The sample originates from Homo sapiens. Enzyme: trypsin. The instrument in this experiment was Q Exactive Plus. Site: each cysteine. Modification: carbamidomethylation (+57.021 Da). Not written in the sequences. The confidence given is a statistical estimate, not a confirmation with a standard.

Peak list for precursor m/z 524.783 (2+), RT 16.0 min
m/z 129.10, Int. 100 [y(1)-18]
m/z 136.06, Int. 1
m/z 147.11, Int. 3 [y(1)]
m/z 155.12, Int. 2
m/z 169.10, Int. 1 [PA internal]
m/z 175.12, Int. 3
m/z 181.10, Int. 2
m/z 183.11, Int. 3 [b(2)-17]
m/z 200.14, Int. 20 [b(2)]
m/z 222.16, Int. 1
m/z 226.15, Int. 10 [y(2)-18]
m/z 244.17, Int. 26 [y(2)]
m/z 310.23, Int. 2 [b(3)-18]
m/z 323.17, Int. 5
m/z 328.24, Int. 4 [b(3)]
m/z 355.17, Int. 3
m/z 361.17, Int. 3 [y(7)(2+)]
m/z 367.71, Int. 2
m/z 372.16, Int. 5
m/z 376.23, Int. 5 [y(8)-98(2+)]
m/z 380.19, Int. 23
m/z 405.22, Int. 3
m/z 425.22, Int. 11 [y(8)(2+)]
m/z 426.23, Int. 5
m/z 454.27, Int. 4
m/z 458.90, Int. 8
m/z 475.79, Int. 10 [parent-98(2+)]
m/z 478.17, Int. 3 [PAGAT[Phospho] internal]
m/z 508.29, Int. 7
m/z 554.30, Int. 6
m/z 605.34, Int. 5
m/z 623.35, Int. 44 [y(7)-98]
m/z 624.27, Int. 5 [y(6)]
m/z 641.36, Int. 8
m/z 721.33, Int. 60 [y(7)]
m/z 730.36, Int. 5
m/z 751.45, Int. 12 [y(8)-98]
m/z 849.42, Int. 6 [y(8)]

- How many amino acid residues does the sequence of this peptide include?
  The peptide is 10 residues long.

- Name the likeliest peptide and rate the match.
  AKKPAGAT[Phospho]PK
Est. probability: 95%